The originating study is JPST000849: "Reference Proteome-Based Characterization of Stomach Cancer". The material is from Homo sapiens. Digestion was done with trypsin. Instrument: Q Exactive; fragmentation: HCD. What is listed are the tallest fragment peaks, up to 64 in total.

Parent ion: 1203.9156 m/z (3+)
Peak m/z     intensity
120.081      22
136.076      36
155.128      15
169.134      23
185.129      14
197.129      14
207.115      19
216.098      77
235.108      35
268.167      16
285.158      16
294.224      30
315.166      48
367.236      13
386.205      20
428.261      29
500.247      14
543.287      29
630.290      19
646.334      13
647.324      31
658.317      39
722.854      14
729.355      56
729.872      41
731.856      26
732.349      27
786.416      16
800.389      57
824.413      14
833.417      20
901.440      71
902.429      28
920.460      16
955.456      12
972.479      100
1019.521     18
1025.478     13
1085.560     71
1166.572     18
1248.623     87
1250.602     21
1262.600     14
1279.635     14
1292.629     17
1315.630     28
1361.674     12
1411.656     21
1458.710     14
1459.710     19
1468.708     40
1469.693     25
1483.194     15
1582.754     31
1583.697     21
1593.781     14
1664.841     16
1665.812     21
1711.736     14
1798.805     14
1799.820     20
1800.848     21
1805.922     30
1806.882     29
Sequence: TNVANFPGHSGPITSIAFSENGYYLATAADDSSVK[+8.0142] (prob. 0.99)
Modifications: a heavy SILAC label on K35; Monoisotopic mass: 3608.7151 Da; Explained intensity: 64%; Bonds covered: 20 of 34; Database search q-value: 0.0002; Organism: Homo sapiens; Measured neutral mass: 3608.725 Da; Order not fixed by the main ion series: T1-N2, P7-S10, G11-I13, T14-A17, F18-E20, G22-Y23, S32-V34
Peak assignments:
| m/z | ion |
|---|---|
| 155.128 | y1 |
| 428.261 | y4 |
| 543.287 | y5 |
| 658.317 | y6 |
| 729.355 | y7 |
| 800.389 | y8 |
| 901.440 | y9 |
| 972.479 | y10 |
| 1085.560 | y11 |
| 1248.623 | y12 |
| 1468.708 | y14 |
| 1582.754 | y15 |
| 216.098 | b2 |
| 315.166 | b3 |
| 386.205 | b4 |
| 500.247 | b5 |
| 647.324 | b6 |
| 1025.478 | b10 |
| 1292.629 | b13 |
| 1664.841 | b17 |
| 955.456 | y10-NH3 |
| 630.290 | b6-NH3 |
| 731.856 | b15-H2O++ |
| 732.349 | b15-NH3++ |
| 824.413 | b17-NH3++ |
| 185.129 | int. IA |
| 207.115 | int. FS-CO |
| 235.108 | int. FS |
| 268.167 | int. GPI |
| 285.158 | int. NVA |
| 120.081 | immonium F |
| 136.076 | immonium Y |